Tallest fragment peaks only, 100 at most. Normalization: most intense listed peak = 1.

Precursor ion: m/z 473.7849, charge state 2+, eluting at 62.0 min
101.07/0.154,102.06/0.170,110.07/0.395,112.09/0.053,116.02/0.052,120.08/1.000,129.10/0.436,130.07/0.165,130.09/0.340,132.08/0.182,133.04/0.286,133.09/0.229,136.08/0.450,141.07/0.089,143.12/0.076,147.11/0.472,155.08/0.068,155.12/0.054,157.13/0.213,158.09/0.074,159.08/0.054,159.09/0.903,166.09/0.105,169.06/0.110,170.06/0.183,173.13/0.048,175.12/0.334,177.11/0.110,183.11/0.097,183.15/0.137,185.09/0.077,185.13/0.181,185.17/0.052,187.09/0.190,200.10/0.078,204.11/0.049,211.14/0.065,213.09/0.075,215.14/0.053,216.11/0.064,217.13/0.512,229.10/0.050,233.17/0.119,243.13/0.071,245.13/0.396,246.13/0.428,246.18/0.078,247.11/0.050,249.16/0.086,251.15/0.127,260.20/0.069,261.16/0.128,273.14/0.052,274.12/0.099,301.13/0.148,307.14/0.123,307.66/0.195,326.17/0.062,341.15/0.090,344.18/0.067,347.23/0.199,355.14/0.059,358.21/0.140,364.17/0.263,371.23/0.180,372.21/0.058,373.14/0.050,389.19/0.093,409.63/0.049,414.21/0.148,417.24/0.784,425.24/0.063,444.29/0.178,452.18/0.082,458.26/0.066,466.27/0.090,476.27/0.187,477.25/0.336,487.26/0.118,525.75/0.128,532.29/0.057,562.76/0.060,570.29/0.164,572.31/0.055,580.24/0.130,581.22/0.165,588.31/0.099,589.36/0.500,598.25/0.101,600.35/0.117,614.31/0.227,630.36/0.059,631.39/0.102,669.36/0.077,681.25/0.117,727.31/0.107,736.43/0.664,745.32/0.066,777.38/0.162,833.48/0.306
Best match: IPFIETVK (99%)
Modified residues: none; Mass error: +1.8 ppm; Share of listed intensity explained: 34%; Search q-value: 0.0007; Order taken from the database: none
What each peak is: 120.08: Imm-F | 417.24: y7²⁺ | 736.43: y6 | 589.36: y5 | 147.11: y1 | 129.10: y1-H2O | 130.09: y1-NH3 | 833.48: y7 | 347.23: y3 | 476.27: y4 | 102.06: Imm-E | 358.21: b3 | 183.15: a2 | 487.26: PFIE internal | 588.31: PFIET internal | 246.18: y2 | 344.18: IET internal | 458.26: y4-H2O | 211.14: b2 | 326.17: IET-H2O internal

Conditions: Digested with trypsin. Acquisition details: instrument Q Exactive HF, fragmentation HCD.